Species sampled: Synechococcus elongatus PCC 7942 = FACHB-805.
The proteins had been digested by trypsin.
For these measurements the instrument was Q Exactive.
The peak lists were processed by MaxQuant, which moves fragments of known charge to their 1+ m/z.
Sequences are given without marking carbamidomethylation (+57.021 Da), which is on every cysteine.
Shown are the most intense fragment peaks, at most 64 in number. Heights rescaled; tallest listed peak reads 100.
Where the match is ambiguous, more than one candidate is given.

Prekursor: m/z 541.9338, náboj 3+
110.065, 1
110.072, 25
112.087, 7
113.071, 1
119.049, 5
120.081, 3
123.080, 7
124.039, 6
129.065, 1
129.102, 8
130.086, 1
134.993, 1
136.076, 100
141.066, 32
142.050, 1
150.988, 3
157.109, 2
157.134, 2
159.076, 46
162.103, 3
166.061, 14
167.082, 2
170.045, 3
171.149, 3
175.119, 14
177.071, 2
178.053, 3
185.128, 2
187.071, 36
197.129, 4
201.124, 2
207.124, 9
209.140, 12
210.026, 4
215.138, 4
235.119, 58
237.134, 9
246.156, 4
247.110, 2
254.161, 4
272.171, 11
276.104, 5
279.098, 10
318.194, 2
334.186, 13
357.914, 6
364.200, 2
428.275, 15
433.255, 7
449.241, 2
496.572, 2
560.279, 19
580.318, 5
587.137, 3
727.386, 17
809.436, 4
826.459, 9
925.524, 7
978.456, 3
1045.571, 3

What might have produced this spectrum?
GEYDPHVVPSDRPR, very high

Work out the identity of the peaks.
175.119 y1, 272.171 y2, 428.275 y3, 727.386 y6, 364.200 y6^2+, 826.459 y7, 925.524 y8, 580.318 y10^2+, 187.071 b2, 157.109 y1-H2O, 254.161 y2-H2O, 809.436 y7-NH3, 1045.571 y9-NH3, 159.076 a2, 197.129 VP internal, 207.124 PH-CO internal, 209.140 HV-CO internal, 235.119 PH internal, 237.134 HV internal, 279.098 YD internal, 334.186 PHV internal, 433.255 PHVV internal, 110.072 imm(H), 112.087 imm(R-NH3), 136.076 imm(Y)

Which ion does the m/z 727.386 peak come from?
The ion observed at m/z 727.386 is y6. It represents the last 6 residues (PSDRPR), charge 1+.

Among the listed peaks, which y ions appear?
y1, y2, y3, y6, y7, y8 and y10.

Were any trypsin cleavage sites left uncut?
No.